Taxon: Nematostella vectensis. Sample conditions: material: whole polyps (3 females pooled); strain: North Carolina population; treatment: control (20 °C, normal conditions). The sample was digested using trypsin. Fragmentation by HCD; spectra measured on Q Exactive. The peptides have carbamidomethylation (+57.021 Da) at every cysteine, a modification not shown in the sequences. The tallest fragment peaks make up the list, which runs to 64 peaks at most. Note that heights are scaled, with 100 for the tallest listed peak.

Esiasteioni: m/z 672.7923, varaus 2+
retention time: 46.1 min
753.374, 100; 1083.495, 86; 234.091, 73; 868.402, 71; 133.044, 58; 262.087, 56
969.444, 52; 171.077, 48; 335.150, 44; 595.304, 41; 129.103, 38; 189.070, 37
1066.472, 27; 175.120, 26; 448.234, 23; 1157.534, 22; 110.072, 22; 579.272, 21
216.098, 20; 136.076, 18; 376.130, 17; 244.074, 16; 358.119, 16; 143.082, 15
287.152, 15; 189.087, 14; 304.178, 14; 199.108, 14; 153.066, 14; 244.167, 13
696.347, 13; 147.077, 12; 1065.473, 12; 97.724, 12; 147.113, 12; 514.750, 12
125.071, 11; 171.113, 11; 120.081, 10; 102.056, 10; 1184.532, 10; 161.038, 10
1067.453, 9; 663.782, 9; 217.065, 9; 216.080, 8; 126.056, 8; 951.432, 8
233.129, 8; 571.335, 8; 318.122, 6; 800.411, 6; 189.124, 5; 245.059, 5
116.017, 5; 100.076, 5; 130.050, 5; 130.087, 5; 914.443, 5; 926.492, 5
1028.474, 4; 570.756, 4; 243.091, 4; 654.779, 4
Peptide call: CTNTDGTFICR
Probability: 0.99
PTMs: only the fixed ones | Precursor mass error: +7.6 ppm | Matched intensity: 61% | Bond coverage: 10 of 10 | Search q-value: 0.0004 | Source protein: EGF-like domain-containing protein (NEMVEDRAFT_v1g80370, A7RGE4) | Residues: 433-443 | Taxon: Nematostella vectensis | Cleavage: one end was not made by the enzyme
Labelled peaks: [(120.08, "Imm-F"), (133.04, "a1"), (175.12, "y1"), (216.10, "internal-TN"), (234.09, "a2"), (244.07, "b2-H2O"), (262.09, "b2"), (318.12, "y2-NH3"), (335.15, "y2"), (358.12, "b3-H2O"), (376.13, "b3"), (448.23, "y3"), (595.30, "y4"), (663.78, "p-H2O++"), (696.35, "y5"), (753.37, "y6"), (868.40, "y7"), (951.43, "y8-H2O"), (969.44, "y8"), (1065.47, "y9-H2O"), (1066.47, "y9-NH3"), (1083.50, "y9"), (1184.53, "y10")]